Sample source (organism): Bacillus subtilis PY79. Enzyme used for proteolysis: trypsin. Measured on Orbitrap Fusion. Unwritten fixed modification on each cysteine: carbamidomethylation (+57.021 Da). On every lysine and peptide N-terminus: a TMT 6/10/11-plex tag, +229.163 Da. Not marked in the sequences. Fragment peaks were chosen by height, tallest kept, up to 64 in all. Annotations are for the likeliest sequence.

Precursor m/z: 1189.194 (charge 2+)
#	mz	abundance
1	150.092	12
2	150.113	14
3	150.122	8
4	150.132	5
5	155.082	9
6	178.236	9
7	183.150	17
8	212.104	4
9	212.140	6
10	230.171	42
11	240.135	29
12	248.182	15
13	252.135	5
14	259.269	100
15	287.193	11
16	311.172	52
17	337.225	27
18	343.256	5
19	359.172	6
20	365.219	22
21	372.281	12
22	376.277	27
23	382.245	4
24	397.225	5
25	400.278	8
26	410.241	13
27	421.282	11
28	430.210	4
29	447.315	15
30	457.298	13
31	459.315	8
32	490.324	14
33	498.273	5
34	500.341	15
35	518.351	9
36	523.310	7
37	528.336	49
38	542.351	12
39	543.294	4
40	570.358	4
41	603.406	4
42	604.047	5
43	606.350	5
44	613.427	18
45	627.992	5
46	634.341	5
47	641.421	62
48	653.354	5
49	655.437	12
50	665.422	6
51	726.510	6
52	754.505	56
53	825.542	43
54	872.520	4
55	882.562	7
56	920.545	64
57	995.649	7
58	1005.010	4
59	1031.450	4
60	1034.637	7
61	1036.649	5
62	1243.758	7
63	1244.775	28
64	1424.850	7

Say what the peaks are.
376.277 (y1+) | 523.310 (y2+) | 287.193 (b1+) | 400.278 (b2+) | 457.298 (b3+) | 528.336 (b4+) | 641.421 (b5+) | 754.505 (b6+) | 825.542 (b7+) | 1036.649 (b9+) | 1424.850 (b13+) | 459.315 (y2-CH4SO+) | 606.350 (y3-CH4SO+) | 372.281 (a2+) | 500.341 (a4+) | 613.427 (a5+) | 726.510 (a6+) | 359.172 (int(PNF)) | 430.210 (int(APNF)) | 543.294 (int(PNFAL)) | 230.171 (cleaved tag)

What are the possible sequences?
GIGAIIAPNFALGAVLM(ox)M(ox)K (confidence 99%)

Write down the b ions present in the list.
b1, b2, b3, b4, b5, b6, b7, b9 and b13.